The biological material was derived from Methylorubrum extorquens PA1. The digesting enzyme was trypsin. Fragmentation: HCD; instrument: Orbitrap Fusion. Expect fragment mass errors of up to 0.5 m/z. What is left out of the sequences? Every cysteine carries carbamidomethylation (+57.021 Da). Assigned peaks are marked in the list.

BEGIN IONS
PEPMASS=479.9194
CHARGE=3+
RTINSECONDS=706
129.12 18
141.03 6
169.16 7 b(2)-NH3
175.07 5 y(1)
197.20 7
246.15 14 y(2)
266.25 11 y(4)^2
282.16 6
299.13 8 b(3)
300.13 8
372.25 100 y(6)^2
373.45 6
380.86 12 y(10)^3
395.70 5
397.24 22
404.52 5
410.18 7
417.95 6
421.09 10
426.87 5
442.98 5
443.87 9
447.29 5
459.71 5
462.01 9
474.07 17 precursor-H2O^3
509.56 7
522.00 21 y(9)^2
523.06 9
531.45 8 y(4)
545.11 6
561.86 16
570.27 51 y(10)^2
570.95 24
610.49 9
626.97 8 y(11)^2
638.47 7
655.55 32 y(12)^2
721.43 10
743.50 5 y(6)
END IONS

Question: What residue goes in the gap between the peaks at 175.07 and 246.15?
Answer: The interval measures 71.08 and matches alanine (A), residue mass 71.04.

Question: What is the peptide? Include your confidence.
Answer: KGLPPSDPDREAR
Conf.: very high, 99%

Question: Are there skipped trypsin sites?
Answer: 2; cleavage was missed after K1 and R10.

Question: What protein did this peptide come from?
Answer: chorismate mutase (KEC54_03575, A0A1P8QKM5), residues 48 to 60; the same sequence is also encoded elsewhere (other genes: 1).

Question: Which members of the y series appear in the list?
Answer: y1, y2, y4, y6, y9, y10, y11 and y12.

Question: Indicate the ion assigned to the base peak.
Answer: Peak m/z 372.25 -> y(6)^2: the last 6 residues (PDREAR), charge 2+.